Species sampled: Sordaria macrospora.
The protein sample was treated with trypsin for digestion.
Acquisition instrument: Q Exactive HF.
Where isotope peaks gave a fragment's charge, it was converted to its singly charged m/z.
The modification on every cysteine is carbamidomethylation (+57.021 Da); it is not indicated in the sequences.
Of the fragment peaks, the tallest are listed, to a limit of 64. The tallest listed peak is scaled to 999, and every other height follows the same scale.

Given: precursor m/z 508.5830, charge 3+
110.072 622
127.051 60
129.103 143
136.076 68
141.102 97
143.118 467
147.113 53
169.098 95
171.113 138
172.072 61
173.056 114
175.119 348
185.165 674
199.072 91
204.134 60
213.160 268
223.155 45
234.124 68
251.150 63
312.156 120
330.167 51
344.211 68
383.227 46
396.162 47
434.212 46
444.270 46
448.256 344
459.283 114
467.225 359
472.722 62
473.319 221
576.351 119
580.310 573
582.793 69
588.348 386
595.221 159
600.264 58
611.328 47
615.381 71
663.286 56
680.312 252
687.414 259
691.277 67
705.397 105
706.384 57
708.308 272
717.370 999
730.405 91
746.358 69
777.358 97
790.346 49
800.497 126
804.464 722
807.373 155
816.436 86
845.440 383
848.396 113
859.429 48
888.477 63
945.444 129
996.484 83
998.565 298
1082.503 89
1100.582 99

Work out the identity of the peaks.
175.119: y1; 467.225: y3; 580.310: y4; 717.370: y5; 816.436: y6; 1100.582: y9; 173.056: b2; 595.221: b6; 708.308: b7; 807.373: b8; 472.722: b9++; 691.277: b7-NH3; 790.346: b8-NH3; 680.312: a7; 110.072: H immonium; 136.076: Y immonium

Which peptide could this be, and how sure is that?
GDNHGNIVHLYER
Estimated probability: 0.99

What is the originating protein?
Pyruvate carboxylase (SMACR_05967, A0A8S8ZUM7), residues 238 to 250.

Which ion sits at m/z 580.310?
m/z 580.310 is assigned as y4, that is, the last 4 residues (LYER), charge 1+.

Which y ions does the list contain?
y1, y3, y4, y5, y6 and y9.